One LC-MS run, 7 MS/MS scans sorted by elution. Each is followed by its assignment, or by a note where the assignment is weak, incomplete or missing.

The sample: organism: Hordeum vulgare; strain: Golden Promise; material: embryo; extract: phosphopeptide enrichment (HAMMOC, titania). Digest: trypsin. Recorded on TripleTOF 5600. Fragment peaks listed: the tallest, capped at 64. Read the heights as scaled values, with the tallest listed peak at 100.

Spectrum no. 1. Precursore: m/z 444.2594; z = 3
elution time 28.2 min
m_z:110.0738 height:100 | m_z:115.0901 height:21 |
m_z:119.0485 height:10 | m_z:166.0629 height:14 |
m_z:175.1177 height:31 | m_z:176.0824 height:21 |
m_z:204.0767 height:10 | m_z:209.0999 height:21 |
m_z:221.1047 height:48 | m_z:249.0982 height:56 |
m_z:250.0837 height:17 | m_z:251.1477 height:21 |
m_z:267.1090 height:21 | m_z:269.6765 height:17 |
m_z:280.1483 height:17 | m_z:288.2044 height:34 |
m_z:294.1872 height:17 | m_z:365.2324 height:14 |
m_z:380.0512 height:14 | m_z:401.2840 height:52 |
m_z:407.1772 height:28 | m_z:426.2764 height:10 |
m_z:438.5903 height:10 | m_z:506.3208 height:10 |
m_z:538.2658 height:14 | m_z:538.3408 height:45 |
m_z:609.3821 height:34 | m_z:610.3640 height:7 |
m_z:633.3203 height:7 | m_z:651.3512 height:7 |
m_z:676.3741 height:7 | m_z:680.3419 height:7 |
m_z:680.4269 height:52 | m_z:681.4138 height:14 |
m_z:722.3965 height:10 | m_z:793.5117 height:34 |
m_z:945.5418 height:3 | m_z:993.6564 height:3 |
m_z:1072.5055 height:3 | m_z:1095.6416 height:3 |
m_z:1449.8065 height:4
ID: EHASLLAAHLLR
How sure: 0.99
Calculated mass: 1329.7517 Da | Error: +3.5 ppm
Peak assignments: immonium H (110.0738), y_1 (175.1177), b_2-H2O (249.0982), b_2 (267.1090), y_4++ (269.6765), y_2 (288.2044), y_3 (401.2840), precursor-NH3+++ (438.5903), b_5 (538.2658), y_4 (538.3408), y_5 (609.3821), b_6 (651.3512), y_6 (680.4269), b_7 (722.3965), y_7 (793.5117)

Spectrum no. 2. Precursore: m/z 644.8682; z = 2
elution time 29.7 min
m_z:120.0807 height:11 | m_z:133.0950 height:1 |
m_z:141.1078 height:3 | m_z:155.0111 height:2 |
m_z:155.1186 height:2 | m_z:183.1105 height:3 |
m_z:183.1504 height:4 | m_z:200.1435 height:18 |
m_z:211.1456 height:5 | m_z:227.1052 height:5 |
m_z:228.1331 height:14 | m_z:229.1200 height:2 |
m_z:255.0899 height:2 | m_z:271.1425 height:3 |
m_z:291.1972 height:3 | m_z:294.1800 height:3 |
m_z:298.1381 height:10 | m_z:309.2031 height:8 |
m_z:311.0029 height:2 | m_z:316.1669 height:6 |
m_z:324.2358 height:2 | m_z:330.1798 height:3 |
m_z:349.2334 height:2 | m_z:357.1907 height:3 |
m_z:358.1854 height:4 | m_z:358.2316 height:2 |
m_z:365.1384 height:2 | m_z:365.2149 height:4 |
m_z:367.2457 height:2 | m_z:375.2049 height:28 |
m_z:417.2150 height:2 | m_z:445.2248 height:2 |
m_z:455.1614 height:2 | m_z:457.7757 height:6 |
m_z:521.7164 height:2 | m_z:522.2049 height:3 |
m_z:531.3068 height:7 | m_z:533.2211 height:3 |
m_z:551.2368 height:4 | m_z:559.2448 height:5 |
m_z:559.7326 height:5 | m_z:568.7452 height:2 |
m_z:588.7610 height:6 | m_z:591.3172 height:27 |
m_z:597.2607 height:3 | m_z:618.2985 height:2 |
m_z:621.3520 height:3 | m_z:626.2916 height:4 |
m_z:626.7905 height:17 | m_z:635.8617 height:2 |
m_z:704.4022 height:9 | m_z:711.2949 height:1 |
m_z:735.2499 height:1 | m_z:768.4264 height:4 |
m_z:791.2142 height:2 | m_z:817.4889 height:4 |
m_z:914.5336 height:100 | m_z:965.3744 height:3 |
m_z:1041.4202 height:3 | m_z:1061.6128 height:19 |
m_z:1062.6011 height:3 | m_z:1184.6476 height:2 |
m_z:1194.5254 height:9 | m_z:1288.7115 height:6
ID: NLFPLLPEAFK
How sure: 0.99
Calculated mass: 1287.7227 Da | Error: -0.7 ppm
Peak assignments: immonium F (120.0807), internal PL-CO (183.1504), a_2 (200.1435), internal PL (211.1456), internal PE (227.1052), b_2 (228.1331), y_2 (294.1800), b_3-H2O (357.1907), b_3-NH3 (358.1854), y_3 (365.2149), b_3 (375.2049), y_8++ (457.7757), y_9++ (531.3068), y_5 (591.3172), precursor-H2O++ (635.8617), y_6 (704.4022), y_7 (817.4889), y_8 (914.5336), y_9 (1061.6128)

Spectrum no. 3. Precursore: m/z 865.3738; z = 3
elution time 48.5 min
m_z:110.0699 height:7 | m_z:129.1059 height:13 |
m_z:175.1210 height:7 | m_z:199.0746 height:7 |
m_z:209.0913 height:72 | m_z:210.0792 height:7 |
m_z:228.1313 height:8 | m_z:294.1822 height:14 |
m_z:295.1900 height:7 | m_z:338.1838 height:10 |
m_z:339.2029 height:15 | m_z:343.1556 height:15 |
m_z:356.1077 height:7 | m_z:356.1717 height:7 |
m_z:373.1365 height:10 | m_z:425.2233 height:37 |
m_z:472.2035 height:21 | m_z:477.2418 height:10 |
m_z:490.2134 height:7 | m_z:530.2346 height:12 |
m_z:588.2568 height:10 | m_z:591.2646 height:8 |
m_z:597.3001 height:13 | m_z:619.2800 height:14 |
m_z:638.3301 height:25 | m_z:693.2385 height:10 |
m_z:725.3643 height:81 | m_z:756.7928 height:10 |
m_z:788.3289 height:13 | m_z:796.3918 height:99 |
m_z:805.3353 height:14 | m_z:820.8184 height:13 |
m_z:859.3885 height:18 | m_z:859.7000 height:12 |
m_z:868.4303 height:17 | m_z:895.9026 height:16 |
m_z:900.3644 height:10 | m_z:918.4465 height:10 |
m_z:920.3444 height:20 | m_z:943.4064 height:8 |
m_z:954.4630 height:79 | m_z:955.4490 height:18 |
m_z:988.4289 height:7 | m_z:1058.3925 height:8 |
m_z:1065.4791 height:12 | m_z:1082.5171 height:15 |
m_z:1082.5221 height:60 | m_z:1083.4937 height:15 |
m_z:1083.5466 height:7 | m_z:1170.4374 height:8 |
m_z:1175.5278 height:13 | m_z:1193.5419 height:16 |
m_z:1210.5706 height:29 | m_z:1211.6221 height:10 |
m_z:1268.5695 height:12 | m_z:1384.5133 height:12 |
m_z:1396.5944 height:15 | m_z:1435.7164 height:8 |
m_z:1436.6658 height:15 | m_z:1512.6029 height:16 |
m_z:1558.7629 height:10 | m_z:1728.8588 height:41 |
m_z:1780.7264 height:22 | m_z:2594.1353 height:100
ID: VQDEFGEDSS(+79.97)PLQQSAASNVSYR
How sure: 0.80
Runners-up: VQDEFGEDS(+79.97)SPLQQSAASNVSYR, probability 0.20
Peak assignments under the best match: y_1 (175.1210), b_2 (228.1313), y_2 (338.1838), internal PLQ (339.2029), b_3 (343.1556), internal QDE (373.1365), b_4 (472.2035), b_5 (619.2800), y_5 (638.3301), y_6 (725.3643), y_7 (796.3918), b_7 (805.3353), precursor-NH3+++ (859.7000), y_9 (954.4630), y_18++ (988.4289), y_10-NH3 (1065.4791), y_10 (1082.5221), y_11-NH3 (1193.5419), y_11 (1210.5706), b_12 (1384.5133), b_13 (1512.6029), b_16-H2O (1780.7264)

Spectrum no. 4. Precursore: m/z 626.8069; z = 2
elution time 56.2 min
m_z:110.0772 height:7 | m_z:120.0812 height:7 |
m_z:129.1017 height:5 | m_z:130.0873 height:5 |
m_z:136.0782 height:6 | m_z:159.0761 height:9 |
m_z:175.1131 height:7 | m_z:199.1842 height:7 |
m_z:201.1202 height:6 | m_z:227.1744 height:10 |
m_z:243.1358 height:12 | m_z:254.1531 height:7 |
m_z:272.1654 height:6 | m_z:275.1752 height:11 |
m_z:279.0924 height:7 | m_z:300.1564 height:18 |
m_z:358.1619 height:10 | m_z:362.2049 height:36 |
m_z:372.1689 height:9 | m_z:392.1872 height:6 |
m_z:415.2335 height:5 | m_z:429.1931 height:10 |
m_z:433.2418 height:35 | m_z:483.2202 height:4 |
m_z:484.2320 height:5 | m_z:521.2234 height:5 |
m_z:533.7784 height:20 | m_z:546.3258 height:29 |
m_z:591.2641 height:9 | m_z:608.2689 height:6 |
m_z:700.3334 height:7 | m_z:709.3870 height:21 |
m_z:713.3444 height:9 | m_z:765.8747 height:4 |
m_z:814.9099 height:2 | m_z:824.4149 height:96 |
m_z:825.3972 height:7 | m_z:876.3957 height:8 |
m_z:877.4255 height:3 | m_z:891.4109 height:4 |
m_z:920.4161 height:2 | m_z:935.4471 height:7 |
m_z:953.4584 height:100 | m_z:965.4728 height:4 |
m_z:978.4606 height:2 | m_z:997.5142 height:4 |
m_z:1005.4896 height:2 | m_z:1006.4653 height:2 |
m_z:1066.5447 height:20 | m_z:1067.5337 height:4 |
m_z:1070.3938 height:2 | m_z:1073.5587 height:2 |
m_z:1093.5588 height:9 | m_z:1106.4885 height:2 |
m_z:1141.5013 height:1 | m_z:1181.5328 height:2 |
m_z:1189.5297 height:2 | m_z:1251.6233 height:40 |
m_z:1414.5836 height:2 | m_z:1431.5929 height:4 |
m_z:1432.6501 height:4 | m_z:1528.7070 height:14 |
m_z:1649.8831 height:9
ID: ADIEDYLASGAK
How sure: 0.99
Calculated mass: 1251.5983 Da | Error: +0.8 ppm
Peak assignments: y_1-H2O (129.1017), y_1-NH3 (130.0873), immonium Y (136.0782), a_2 (159.0761), y_2-NH3 (201.1202), internal IE (243.1358), a_3 (272.1654), y_3 (275.1752), b_3 (300.1564), internal DIE (358.1619), y_4 (362.2049), y_5-H2O (415.2335), b_4 (429.1931), y_5 (433.2418), internal IEDY (521.2234), y_10++ (533.7784), y_6 (546.3258), y_7 (709.3870), y_8 (824.4149), b_8 (891.4109), y_9-H2O (935.4471), y_9 (953.4584), y_10 (1066.5447), b_11 (1106.4885)

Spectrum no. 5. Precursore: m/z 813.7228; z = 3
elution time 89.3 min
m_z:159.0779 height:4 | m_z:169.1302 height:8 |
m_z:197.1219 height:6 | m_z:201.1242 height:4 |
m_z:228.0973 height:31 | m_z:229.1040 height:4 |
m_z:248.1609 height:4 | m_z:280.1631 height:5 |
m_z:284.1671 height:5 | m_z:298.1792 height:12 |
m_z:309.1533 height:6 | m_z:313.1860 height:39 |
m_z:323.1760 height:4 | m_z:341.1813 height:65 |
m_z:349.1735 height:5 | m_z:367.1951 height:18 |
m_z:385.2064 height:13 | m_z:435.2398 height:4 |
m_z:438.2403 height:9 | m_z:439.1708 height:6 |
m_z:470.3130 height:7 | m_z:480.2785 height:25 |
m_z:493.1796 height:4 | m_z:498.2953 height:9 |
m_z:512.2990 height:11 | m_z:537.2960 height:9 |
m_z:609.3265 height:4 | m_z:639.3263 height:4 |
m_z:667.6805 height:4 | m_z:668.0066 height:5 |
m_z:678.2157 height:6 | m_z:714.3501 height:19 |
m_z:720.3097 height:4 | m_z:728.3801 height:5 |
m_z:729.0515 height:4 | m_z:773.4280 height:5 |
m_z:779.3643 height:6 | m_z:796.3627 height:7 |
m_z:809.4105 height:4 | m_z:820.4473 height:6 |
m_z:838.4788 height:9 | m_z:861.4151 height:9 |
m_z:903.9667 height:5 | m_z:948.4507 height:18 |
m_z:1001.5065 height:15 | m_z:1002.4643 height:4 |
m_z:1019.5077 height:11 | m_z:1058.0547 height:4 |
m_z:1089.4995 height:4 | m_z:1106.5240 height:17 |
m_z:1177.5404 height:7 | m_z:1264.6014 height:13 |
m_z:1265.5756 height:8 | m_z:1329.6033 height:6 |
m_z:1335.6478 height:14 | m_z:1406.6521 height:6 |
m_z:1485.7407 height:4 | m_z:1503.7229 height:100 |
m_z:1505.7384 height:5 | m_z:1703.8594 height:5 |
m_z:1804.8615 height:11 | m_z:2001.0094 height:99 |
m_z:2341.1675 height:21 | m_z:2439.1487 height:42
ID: SAS(+79.97)LPVTSIPAASASASFSDSLHR
How sure: 0.75
Runners-up: S(+79.97)ASLPVTSIPAASASASFSDSLHR, probability 0.20
Peak assignments under the best match: b_2 (159.0779), internal VT (201.1242), b_3-H3PO4 (228.0973), internal PVT (298.1792), b_4-H3PO4 (341.1813), y_6-NH3++ (349.1735), internal PVTS (385.2064), b_5-H3PO4 (438.2403), internal PVTSI (498.2953), y_4 (512.2990), b_6-H3PO4 (537.2960), y_6 (714.3501), b_9-H3PO4 (838.4788), y_7 (861.4151), y_8 (948.4507), y_9-NH3 (1002.4643), y_9 (1019.5077), y_10-NH3 (1089.4995), y_10 (1106.5240), y_11 (1177.5404), y_12 (1264.6014), y_13 (1335.6478), y_14 (1406.6521), y_15 (1503.7229), y_17 (1703.8594), y_18 (1804.8615), y_20 (2001.0094), precursor (2439.1487)

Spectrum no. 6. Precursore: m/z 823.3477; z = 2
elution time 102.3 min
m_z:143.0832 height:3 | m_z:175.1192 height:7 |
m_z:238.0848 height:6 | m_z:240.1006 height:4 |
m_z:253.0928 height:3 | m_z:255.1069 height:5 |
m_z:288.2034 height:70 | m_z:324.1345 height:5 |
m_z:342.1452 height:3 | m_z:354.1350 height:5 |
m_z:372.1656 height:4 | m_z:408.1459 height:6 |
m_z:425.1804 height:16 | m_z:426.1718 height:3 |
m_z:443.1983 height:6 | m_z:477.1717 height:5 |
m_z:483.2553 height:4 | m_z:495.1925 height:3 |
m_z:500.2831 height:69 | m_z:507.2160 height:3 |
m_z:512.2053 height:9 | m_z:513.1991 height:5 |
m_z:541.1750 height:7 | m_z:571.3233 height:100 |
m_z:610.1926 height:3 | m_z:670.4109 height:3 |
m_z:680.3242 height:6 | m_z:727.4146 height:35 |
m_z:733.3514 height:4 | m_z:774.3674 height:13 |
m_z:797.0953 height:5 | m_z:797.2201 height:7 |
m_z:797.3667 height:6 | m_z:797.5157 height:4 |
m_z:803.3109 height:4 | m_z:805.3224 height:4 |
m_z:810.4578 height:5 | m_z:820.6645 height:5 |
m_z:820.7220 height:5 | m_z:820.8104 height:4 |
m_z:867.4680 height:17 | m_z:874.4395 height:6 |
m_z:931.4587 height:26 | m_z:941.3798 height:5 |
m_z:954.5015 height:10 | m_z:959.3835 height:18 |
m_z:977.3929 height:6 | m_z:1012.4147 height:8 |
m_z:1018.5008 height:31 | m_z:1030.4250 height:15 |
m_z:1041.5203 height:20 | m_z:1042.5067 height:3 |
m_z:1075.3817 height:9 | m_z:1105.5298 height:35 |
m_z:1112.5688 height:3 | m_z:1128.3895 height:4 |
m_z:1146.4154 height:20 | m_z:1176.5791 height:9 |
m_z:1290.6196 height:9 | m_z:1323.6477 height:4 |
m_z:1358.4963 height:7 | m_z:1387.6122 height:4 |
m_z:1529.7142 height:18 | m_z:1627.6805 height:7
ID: TSS(+79.97)NASSGM(+15.99)GVAPDIR
How sure: 0.55
Runners-up: TS(+79.97)SNASSGM(+15.99)GVAPDIR, probability 0.20; T(+79.97)SSNASSGM(+15.99)GVAPDIR, probability 0.20
Peak assignments under the best match: y_1 (175.1192), y_2 (288.2034), y_4-NH3 (483.2553), y_4 (500.2831), b_5 (541.1750), y_5 (571.3233), b_6-H2O (610.1926), y_14-H3PO4++ (680.3242), y_7 (727.4146), precursor-H3PO4++ (774.3674), y_9-CH4SO (867.4680), y_8 (874.4395), y_9 (931.4587), y_10-CH4SO (954.5015), b_11-H3PO4 (977.3929), y_10 (1018.5008), b_11 (1075.3817), y_11 (1105.5298), y_12-CH4SO (1112.5688), b_12-H2O (1128.3895), b_12 (1146.4154), y_12 (1176.5791), y_13 (1290.6196), b_14 (1358.4963)

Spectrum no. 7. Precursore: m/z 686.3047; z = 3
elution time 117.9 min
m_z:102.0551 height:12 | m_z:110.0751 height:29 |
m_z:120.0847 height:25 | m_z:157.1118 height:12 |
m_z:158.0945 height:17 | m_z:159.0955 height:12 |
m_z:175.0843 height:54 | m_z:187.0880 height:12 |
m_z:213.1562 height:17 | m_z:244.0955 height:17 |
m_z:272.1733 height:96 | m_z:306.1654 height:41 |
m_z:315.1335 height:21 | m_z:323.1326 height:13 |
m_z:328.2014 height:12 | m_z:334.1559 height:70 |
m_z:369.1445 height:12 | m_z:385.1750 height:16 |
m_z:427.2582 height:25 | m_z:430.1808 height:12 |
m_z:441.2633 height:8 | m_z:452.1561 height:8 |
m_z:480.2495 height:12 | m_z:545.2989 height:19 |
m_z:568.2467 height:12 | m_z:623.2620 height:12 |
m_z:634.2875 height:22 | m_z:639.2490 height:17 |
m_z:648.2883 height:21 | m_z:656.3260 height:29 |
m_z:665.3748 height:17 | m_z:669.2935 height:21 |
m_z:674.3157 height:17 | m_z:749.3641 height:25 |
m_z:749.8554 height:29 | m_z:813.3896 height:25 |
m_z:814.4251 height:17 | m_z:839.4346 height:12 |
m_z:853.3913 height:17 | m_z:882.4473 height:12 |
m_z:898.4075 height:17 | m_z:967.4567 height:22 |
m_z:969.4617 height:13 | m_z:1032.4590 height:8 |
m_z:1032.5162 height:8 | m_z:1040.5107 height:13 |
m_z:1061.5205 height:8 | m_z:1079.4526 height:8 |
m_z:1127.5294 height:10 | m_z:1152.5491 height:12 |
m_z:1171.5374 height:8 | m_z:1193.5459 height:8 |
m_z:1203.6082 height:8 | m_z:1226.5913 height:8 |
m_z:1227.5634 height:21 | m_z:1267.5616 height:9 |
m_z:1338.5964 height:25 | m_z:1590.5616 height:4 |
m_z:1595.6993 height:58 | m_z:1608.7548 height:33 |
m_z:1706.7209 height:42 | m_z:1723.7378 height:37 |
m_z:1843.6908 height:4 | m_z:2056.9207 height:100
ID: FWQDAAAGANASQSGRS(+79.97)PR
How sure: 0.80
Peak assignments: y_1-NH3 (158.0945), y_2 (272.1733), a_2 (306.1654), internal QDA (315.1335), b_2 (334.1559), y_12++ (634.2875), y_14-H3PO4++ (656.3260), y_16-H3PO4++ (749.3641), y_17-H3PO4++ (813.3896), b_10 (1032.4590), y_12 (1267.5616), y_13 (1338.5964), y_16 (1595.6993), y_17-NH3 (1706.7209), precursor (2056.9207)